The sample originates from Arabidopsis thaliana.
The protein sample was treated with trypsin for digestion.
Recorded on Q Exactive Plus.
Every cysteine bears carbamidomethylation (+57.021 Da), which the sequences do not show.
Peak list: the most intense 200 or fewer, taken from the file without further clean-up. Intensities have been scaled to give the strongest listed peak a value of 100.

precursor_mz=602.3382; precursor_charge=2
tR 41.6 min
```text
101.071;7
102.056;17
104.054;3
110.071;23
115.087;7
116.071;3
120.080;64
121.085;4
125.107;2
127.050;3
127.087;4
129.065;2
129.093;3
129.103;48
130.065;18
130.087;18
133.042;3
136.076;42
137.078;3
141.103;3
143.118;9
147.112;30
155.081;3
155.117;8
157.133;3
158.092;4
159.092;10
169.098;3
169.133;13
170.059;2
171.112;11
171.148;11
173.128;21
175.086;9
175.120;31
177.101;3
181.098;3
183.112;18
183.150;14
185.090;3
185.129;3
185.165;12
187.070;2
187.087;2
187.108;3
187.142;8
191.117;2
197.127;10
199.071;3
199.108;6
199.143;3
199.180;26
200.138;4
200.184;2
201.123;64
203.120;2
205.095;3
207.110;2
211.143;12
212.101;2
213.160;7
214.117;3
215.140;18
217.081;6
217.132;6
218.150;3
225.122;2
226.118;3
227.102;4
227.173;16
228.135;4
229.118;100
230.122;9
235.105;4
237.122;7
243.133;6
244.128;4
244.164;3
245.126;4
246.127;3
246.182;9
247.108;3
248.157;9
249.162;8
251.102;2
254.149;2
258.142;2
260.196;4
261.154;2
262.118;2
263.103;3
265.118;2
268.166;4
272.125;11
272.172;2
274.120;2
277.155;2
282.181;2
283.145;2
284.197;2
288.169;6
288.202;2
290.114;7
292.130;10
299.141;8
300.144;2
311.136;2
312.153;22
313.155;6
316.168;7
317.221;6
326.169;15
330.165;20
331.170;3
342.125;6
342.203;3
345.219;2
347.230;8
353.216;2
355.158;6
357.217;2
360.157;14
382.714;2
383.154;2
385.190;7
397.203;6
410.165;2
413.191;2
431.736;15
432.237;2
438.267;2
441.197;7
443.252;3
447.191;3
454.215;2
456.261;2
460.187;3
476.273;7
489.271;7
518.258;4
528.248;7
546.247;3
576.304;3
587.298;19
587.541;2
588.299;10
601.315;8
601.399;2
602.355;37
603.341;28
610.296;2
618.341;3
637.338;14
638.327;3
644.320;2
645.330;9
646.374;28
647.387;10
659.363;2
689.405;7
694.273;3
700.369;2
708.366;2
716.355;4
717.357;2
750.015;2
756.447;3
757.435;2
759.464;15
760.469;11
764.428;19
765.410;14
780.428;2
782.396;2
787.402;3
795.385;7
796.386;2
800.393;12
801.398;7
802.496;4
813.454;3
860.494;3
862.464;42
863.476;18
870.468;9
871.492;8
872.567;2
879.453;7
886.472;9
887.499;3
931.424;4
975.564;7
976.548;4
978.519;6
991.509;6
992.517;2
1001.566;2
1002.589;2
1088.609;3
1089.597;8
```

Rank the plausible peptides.
- VEIPFDSVVAK (prob. 99%)

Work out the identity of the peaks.
102.06: imm(E), 120.08: imm(F), 121.09: imm(F) isotope, 129.10: y1-H2O, 130.09: y1-NH3, 147.11: y1, 200.14: y2-H2O, 201.12: a2, 218.15: y2, 229.12: b2, 230.12: b2 isotope, 317.22: y3, 342.20: b3, 360.16: PFD internal, 431.74: y8 2+, 432.24: y8 2+ isotope, 618.34: y6, 765.41: y7, 862.46: y8

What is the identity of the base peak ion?
You are looking at b2 at m/z 229.118, which corresponds to the first 2 residues (VE), charge 1+.

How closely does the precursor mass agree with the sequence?
The computed m/z is 602.3346; the error is therefore +5.9 ppm.